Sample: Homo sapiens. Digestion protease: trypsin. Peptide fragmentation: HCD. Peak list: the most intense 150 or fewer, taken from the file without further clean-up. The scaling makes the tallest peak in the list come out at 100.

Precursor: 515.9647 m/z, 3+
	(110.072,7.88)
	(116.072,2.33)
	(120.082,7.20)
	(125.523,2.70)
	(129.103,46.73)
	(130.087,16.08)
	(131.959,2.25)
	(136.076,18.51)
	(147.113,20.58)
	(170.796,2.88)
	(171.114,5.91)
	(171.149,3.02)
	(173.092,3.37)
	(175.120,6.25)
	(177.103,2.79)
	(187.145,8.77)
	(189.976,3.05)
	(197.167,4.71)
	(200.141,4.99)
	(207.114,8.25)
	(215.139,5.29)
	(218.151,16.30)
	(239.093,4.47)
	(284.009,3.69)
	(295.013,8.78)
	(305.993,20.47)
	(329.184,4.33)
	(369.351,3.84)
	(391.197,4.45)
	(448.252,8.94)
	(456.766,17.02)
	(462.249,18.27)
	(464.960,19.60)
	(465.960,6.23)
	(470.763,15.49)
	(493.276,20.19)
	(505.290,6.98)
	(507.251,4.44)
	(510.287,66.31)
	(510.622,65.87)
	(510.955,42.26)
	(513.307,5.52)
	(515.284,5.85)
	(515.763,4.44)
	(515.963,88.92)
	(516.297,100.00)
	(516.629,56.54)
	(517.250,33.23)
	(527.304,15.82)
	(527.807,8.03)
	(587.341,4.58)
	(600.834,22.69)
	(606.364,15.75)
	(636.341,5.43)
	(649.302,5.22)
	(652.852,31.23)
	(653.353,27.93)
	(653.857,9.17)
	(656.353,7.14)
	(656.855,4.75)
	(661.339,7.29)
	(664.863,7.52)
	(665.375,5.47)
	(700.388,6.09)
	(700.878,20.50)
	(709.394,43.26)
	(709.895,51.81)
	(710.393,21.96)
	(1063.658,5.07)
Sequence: KLYRANGHLFQAK
Match confidence: very high
Lower-ranked matches: none in contention
Monoisotopic mass: 1544.8576 Da | Mass error: +9.5 ppm | Backbone bonds with an ion: 7 of 12 | Species: Homo sapiens
Identified fragments: 147.113 y1; 218.151 y2; 493.276 y4; 606.364 y5; 652.852 y11^2; 709.394 y12^2; 470.763 b8^2; 527.304 b9^2; 600.834 b10^2; 664.863 b11^2; 700.388 b12^2; 129.103 y1-H2O; 130.087 y1-NH3; 200.141 y2-H2O; 329.184 y3-NH3; 700.878 y12-NH3^2; 462.249 b8-NH3^2; 656.353 b11-NH3^2; 510.287 precursor-NH3^3; 515.963 precursor^3; 110.072 imm(H); 120.082 imm(F); 136.076 imm(Y); 510.622 precursor-NH3^3 iso1; 510.955 precursor-NH3^3 iso2; 516.297 precursor^3 iso1; 516.629 precursor^3 iso2; 527.807 b9^2 iso1; 653.353 y11^2 iso1; 653.857 y11^2 iso2; 656.855 b11-NH3^2 iso1; 709.895 y12^2 iso1; 710.393 y12^2 iso2